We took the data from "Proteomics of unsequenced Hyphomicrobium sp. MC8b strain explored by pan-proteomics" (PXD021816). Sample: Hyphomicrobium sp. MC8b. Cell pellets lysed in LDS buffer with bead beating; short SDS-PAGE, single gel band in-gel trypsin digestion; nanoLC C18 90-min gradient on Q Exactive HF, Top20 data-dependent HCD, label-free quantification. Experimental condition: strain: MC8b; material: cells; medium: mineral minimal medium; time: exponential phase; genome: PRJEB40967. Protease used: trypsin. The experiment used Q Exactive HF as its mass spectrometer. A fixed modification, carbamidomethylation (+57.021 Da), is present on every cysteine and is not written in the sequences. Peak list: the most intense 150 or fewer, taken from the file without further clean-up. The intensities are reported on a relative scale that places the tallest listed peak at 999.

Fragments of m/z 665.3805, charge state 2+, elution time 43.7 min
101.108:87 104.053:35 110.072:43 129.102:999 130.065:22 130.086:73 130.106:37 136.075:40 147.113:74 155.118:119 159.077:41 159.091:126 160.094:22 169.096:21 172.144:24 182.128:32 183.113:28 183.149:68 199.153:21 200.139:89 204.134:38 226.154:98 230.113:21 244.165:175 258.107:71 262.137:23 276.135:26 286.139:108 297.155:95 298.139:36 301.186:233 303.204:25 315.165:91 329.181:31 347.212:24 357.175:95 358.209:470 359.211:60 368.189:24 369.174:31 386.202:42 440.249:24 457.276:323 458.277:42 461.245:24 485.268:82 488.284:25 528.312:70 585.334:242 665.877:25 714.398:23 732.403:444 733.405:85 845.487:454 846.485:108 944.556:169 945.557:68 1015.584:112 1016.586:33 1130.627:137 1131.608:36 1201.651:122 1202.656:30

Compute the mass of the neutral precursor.
It comes to 1328.746 Da, via (m/z − 1.00728) × 2.

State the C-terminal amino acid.
Lysine (K).

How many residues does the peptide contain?
The peptide has 14 residues.

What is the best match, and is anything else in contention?
KADAVIFGAVGGPK, confident, 99%

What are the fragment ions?
  147.113 y1
  244.165 y2
  301.186 y3
  358.209 y4
  457.276 y5
  528.312 y6
  585.334 y7
  732.403 y8
  845.487 y9
  944.556 y10
  1015.584 y11
  1130.627 y12
  1201.651 y13
  200.139 b2
  315.165 b3
  386.202 b4
  485.268 b5
  129.102 y1-H2O
  130.086 y1-NH3
  226.154 y2-H2O
  440.249 y5-NH3
  182.128 b2-H2O
  183.113 b2-NH3
  297.155 b3-H2O
  298.139 b3-NH3
  368.189 b4-H2O
  369.174 b4-NH3
  101.108 a1
  172.144 a2
  258.107 int ADA
  276.135 int FGA
  286.139 int DAV
  357.175 int ADAV
  130.106 y1-H2O iso1
  359.211 y4 iso1
  458.277 y5 iso1
  733.405 y8 iso1
  846.485 y9 iso1
  945.557 y10 iso1
  1016.586 y11 iso1
  1202.656 y13 iso1

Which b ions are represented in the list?
b2, b3, b4 and b5.

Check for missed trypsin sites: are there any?
1, C-terminal to K1.